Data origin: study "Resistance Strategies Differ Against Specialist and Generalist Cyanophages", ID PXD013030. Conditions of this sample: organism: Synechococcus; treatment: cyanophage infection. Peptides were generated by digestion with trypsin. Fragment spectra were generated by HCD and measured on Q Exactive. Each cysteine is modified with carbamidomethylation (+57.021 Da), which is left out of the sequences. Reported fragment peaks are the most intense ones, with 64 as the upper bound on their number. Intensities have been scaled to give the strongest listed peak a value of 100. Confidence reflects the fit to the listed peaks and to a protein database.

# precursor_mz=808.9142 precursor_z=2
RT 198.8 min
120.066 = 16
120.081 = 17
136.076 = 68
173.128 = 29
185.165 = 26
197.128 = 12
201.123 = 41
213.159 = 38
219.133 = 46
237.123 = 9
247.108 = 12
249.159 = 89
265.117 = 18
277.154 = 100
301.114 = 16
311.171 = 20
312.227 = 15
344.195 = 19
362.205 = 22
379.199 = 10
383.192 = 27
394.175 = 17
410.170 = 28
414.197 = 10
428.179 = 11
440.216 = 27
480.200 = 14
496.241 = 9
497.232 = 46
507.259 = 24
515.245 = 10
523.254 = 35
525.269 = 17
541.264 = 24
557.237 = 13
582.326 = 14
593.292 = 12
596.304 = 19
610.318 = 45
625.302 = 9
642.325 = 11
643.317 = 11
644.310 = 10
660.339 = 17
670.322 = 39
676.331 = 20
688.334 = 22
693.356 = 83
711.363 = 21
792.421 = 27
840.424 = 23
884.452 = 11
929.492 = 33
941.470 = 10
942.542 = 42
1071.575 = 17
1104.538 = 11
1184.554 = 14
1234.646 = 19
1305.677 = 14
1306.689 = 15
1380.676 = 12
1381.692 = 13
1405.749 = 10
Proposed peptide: LYYTFPVGENLTVT
Confidence: 0.99
Error: +0.3 ppm; Share of listed intensity explained: 57%; Cleavages seen: 9 of 13; Specificity: one end was not made by the enzyme; Order taken from the database: L1-Y2, P6-V7, E9-N10, L11-T12
What each peak is:
y1: 120.07
imm F: 120.08
imm Y: 136.08
int(PV): 197.13
y2-H2O: 201.12
y2: 219.13
int(YT-CO): 237.12
int(YT-H2O): 247.11
a2: 249.16
int(YT): 265.12
b2: 277.15
int(GEN): 301.11
int(FPV): 344.20
int(PVGE): 383.19
int(YYT-H2O): 410.17
int(GENL): 414.20
int(YYT): 428.18
b3: 440.22
int(PVGEN): 497.23
b4-H2O: 523.25
b4: 541.26
int(PVGENL): 610.32
a5: 660.34
b5-H2O: 670.32
b5: 688.33
b7: 884.45
y9: 929.49
b8: 941.47
b10: 1184.55
b12-H2O: 1380.68